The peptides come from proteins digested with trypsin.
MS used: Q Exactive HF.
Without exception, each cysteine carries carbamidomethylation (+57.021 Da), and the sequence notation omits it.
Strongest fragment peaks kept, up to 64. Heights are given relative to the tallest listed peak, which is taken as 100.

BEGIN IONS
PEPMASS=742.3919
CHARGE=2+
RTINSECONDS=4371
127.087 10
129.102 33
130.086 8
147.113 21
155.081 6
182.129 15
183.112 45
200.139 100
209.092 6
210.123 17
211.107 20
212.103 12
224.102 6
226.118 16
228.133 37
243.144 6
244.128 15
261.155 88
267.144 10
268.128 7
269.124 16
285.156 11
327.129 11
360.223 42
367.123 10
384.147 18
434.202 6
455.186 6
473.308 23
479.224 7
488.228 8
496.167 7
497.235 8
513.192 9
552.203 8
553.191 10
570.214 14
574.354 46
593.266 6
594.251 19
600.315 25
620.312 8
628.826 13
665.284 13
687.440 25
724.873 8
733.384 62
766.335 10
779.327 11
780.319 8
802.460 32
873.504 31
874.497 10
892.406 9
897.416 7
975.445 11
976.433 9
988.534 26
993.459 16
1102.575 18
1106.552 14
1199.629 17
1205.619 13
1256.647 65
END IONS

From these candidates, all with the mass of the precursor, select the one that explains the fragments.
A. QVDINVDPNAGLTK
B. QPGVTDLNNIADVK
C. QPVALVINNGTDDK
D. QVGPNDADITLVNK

QVGPNDADITLVNK (D). b and y ions that find a matching peak: 4 for A, 3 for B, 2 for C and 16 for D.

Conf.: 99%
Peak annotations: int(GP-CO) at 127.087, y1-H2O at 129.102, y1-NH3 at 130.086, y1 at 147.113, int(GP) at 155.081, a2 at 200.139, b2-H2O at 210.123, b2-NH3 at 211.107, int(PN) at 212.103, b2 at 228.133, y2-H2O at 243.144, y2-NH3 at 244.128, y2 at 261.155, b3-H2O at 267.144, b3-NH3 at 268.128, int(GPN) at 269.124, b3 at 285.156, int(PND) at 327.129, y3 at 360.223, y4 at 473.308, b5-NH3 at 479.224, int(PNDAD) at 513.192, y5 at 574.354, b6-H2O at 593.266, b6-NH3 at 594.251, y11^2 at 600.315, y12-NH3^2 at 620.312, y12^2 at 628.826, b7-NH3 at 665.284, y6 at 687.440, p-H2O^2 at 733.384, b8-H2O at 779.327, b8-NH3 at 780.319, y7 at 802.460, y8 at 873.504, b9-H2O at 892.406, y9 at 988.534, b10-H2O at 993.459, y10 at 1102.575, b11-H2O at 1106.552, y11 at 1199.629, b12-H2O at 1205.619, y12 at 1256.647